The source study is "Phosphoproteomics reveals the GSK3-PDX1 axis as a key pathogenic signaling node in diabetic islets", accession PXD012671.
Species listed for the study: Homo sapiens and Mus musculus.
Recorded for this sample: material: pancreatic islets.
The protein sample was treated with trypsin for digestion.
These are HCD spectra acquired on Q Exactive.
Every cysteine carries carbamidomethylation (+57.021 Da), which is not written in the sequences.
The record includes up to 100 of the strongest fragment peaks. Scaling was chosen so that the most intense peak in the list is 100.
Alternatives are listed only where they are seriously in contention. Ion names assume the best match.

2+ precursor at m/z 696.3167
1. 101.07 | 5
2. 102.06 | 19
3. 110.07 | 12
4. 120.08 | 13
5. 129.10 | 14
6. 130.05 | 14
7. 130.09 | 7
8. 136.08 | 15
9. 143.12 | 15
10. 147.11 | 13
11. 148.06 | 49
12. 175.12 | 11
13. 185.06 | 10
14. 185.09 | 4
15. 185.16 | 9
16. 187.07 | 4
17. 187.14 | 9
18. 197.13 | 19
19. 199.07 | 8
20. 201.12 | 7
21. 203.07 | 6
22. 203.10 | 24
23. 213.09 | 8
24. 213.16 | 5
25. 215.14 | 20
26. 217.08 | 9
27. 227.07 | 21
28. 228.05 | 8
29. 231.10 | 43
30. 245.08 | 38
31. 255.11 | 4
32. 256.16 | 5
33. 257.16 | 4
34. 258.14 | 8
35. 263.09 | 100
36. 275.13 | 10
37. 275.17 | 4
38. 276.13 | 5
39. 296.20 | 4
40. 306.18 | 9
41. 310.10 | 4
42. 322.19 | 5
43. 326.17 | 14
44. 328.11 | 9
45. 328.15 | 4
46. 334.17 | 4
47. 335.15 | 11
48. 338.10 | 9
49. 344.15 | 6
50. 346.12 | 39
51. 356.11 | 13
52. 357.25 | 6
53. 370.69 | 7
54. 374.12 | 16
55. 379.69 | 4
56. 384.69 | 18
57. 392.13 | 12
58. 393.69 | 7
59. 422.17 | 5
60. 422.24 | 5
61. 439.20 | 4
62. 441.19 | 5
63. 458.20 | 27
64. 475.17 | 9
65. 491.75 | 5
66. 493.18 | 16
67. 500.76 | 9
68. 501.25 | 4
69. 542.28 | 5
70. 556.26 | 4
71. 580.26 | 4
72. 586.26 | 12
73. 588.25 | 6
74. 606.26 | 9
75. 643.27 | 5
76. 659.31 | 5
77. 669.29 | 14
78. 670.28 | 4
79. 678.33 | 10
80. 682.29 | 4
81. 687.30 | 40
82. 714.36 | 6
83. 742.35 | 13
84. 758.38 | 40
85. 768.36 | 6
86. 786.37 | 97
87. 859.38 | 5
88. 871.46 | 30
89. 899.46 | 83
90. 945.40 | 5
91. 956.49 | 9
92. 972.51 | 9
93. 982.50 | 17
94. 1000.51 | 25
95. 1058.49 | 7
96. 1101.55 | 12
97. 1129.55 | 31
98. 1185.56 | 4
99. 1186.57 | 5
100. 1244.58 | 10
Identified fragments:
101.07	Imm-Q
102.06	Imm-E
130.05	y1-H2O
148.06	y1
185.16	internal VL-CO
187.07	internal AD
187.14	internal LT-CO
197.13	internal LT-H2O
201.12	internal TV
203.10	internal TE-CO
213.09	internal TE-H2O
213.16	internal VL
215.14	internal LT
231.10	internal TE
245.08	y2-H2O
255.11	b2-NH3
263.09	y2
328.11	internal TED-H2O
335.15	b6-H2O++
346.12	internal TED
374.12	y3-H2O
384.69	b7-H2O++
392.13	y3
393.69	b7++
458.20	b4
475.17	y4-H2O
491.75	b9-H2O++
493.18	y4
500.76	b9++
586.26	b5
588.25	y5-H2O
606.26	y5
659.31	a6
669.29	b6-H2O
670.28	b6-NH3
687.30	b6
758.38	a7
768.36	b7-H2O
786.37	b7
871.46	a8
899.46	b8
972.51	a9
982.50	b9-H2O
1000.51	b9
1101.55	a10
1129.55	b10
1244.58	b11
Peptide matches: {"DRADQTVLTEDE": 0.99}
Modified residues: none
Calculated monoisotopic mass: 1390.6212 Da
Matched intensity: 71%
Bond coverage: 8 of 11
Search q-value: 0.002
Species: Homo sapiens
Neutral mass: 1390.619 Da